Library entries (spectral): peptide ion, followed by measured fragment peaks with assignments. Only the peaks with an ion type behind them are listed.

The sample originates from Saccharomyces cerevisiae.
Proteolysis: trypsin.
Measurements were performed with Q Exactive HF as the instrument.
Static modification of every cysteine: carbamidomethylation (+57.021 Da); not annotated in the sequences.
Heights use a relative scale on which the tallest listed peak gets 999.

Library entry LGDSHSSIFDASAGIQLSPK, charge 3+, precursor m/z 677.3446
143.118 235 a2
147.113 255 y1
171.113 243 b2
216.098 131 internal SAG
242.150 336 internal AGI
244.165 999 y2
299.171 399 internal GIQ
311.171 150 internal QLS-18
329.181 173 internal QLS
331.197 661 y3
370.209 68 internal AGIQ
412.255 101 internal GIQL
426.269 160 y4-18
444.282 198 y4
482.234 127 a5
492.221 73 b5-18
510.231 242 b5
554.331 123 y5-18
555.312 193 y5-17
572.340 283 y5
579.253 92 b6-18
597.260 157 b6
656.300 126 a7
666.284 475 b7-18
684.293 367 b7
724.432 76 y7-18
742.445 684 y7
769.386 154 a8
779.368 356 b8-18
797.379 392 b8
813.482 304 y8
900.513 218 y9
944.452 146 b9
1059.473 223 b10
1130.512 88 b11
Posterior probability: 99%

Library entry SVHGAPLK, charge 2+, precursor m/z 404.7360
60.045 52 a1
70.066 829 immonium P
84.081 751 immonium K-17
110.072 999 immonium H
129.102 729 y1-18
147.113 565 y1
159.113 555 a2
169.097 18 b2-18
183.149 106 internal PL-28
187.108 38 b2
195.088 269 internal HG
211.144 72 internal PL
226.118 111 internal GAP
237.134 20 internal VH
266.124 335 internal HGA
282.181 16 internal APL
306.156 155 b3-18
311.687 201 y6^2+
324.166 75 b3
339.200 20 internal GAPL
357.249 254 y3
363.177 71 b4-18
381.188 113 b4
424.229 61 a5
428.287 49 y4
434.215 54 b5-18
452.224 161 b5
485.308 112 y5
622.368 16 y6
Posterior probability: 95%

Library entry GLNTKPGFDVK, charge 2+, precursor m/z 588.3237
84.081 539 immonium K-17
86.097 873 immonium L/I
120.081 115 immonium F
129.102 999 y1-18
143.118 665 a2
147.113 600 y1
171.113 264 b2
246.181 433 y2
268.129 33 b3-17
285.156 123 b3
302.150 101 internal PGF
320.123 73 internal GFD
361.207 46 y3
369.175 24 b4-17
386.203 84 b4
417.176 668 internal PGFD
516.246 172 internal PGFDV
565.299 39 y5
644.342 92 y6-18
662.351 549 y6
790.445 109 y7
Posterior probability: 99%

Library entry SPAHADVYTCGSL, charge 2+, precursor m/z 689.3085
110.072 723 immonium H
117.066 71 internal GS-28
127.050 154 internal GS-18
132.102 688 y1
136.076 999 immonium Y
145.061 242 internal GS
157.097 205 a2
185.092 187 b2
190.064 44 internal CG-28
201.123 314 y2-18
209.103 352 internal AH
218.059 373 internal CG
219.134 489 y2
256.129 66 b3
258.144 264 y3-18
262.085 325 internal TC
265.119 41 internal YT
280.140 59 internal AHA
286.139 76 internal ADV
287.080 146 internal CGS-18
305.091 359 internal CGS
324.129 280 internal HAD
365.192 215 a4
393.188 283 b4
418.175 138 y4-18
423.197 180 internal HADV
436.230 57 a5
446.214 147 b5-18
464.224 257 b5
492.220 294 internal PAHAD
561.242 220 b6-18
579.252 778 b6
591.286 173 internal PAHADV
650.326 366 a7
660.309 166 b7-18
678.320 994 b7
841.378 250 b8
924.422 187 b9-18
Posterior probability: 99%